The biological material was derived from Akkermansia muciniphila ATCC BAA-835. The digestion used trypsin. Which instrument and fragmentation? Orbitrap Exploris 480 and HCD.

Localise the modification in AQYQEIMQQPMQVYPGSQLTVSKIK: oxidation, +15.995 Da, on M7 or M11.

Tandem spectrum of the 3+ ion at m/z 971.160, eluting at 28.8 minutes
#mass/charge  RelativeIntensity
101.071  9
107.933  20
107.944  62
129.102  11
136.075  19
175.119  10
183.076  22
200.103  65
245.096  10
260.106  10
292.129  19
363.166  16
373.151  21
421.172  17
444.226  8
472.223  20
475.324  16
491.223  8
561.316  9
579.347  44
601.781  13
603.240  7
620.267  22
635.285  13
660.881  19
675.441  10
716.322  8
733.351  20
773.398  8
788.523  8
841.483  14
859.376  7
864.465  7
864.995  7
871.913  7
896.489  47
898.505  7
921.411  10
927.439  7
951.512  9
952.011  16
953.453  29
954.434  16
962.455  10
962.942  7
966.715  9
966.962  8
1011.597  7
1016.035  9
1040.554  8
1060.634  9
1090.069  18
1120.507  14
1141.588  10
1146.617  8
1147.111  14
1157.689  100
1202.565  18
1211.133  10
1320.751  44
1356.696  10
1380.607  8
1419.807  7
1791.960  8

The ion evidence from y16^2 at 896.489, b9 at 1120.507 and y16 at 1791.960 matches a modified M11 and not a modification on M7. AQYQEIMQQPM[+15.9949]QVYPGSQLTVSKIK, modified at M11.

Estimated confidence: almost certain
Annotation:
mz,ion
101.071,imm(Q)
129.102,y1-H2O
136.075,imm(Y)
183.076,b2-NH3
200.103,b2
245.096,PM[+15.9949] internal
260.106,MQ internal
292.129,QY internal
363.166,b3
373.151,QPM[+15.9949] internal
421.172,YQE internal
472.223,PM[+15.9949]QV internal
475.324,y4
491.223,b4
579.347,y11^2
603.240,b5-NH3
620.267,b5
635.285,PM[+15.9949]QVY internal
660.881,y12^2
675.441,y6
716.322,b6-NH3
733.351,b6
788.523,y7
896.489,y16^2
951.512,y17-H2O^2
952.011,y17-NH3^2
1016.035,y18-NH3^2
1060.634,y10
1090.069,y19^2
1120.507,b9
1146.617,y20^2
1147.111,y20^2 isotope
1157.689,y11
1211.133,y21^2
1320.751,y12
1356.696,y23^2
1419.807,y13
1791.960,y16